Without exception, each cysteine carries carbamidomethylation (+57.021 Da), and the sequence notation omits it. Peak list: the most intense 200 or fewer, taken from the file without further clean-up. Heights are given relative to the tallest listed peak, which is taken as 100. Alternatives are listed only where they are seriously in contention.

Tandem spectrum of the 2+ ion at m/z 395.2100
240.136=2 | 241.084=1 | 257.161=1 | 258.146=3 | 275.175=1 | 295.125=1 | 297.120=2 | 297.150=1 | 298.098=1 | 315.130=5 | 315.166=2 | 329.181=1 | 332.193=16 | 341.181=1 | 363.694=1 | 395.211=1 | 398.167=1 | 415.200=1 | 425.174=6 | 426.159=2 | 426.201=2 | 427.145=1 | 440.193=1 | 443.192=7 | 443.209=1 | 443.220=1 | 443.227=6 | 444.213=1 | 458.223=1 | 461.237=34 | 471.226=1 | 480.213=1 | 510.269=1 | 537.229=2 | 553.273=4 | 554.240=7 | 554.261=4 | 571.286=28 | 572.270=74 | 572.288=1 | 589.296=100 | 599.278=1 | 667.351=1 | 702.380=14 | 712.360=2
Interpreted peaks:
* 257.161 = y2-H2O
* 258.146 = y2-NH3
* 275.175 = y2
* 297.120 = internal-QEG-H2O
* 315.130 = internal-QEG
* 315.166 = y3-NH3
* 329.181 = b3
* 332.193 = y3
* 395.211 = precursor++
* 443.192 = internal-QEGQ
* 443.227 = y4-H2O
* 458.223 = b4
* 461.237 = y4
* 571.286 = y5-H2O
* 572.270 = y5-NH3
* 572.288 = y5-H2O isotope
* 589.296 = y5
* 702.380 = y6
Ranking:
1. SLQEGQK (confidence 98%)
PTMs: none | Molecular formula: C32H56N10O13 | Monoisotopic mass: 788.4028 Da | Explained intensity: 86% | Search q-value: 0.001 | Measured neutral mass: 788.405 Da

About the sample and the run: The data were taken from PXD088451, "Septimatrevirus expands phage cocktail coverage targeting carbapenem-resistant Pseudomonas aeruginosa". Protease used: trypsin. The instrument used was timsTOF HT.